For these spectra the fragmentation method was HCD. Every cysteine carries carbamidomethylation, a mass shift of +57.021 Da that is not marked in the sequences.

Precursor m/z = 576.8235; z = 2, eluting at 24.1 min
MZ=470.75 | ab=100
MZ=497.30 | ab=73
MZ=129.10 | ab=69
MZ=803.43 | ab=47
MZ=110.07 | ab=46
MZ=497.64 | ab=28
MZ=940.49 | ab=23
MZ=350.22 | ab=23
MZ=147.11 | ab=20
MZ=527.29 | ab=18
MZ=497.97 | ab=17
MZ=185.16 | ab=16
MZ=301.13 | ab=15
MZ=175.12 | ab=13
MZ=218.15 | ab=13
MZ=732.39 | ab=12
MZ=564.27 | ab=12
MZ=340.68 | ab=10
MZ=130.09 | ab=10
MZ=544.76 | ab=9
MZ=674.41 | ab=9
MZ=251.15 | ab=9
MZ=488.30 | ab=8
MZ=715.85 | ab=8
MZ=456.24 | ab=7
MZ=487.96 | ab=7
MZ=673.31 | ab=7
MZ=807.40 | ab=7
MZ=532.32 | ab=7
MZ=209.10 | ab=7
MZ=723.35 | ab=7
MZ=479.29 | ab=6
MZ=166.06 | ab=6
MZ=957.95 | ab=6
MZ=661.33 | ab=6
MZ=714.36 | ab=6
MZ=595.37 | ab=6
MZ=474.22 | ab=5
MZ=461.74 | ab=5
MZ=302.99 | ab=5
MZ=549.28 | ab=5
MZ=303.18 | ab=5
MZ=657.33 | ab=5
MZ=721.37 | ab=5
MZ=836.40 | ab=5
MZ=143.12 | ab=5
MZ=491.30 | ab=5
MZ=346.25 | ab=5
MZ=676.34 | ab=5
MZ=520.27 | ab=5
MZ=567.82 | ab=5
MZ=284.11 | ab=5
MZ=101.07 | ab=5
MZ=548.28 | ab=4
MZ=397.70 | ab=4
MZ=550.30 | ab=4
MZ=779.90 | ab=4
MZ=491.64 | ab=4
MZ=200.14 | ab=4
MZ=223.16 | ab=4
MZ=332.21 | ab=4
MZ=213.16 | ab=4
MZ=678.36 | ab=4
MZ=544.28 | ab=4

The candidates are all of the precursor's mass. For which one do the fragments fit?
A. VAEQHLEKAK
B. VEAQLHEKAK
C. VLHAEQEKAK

Option C, VLHAEQEKAK.

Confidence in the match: 99%
Explained peaks: y_8++ = 470.75, y_1-H2O = 129.10, y_7 = 803.43, imm H = 110.07, y_8 = 940.49, b_3 = 350.22, y_1 = 147.11, y_9++ = 527.29, a_2 = 185.16, y_2 = 218.15, y_6 = 732.39, y_1-NH3 = 130.09, internal LH = 251.15, b_7 = 807.40, internal HA = 209.10, b_6-NH3 = 661.33, y_8-H2O++ = 461.74, y_3 = 346.25, precursor-H2O++ = 567.82, imm Q = 101.07, b_5 = 550.30, y_2-H2O = 200.14, internal LH-CO = 223.16, b_3-H2O = 332.21, b_2 = 213.16, b_6 = 678.36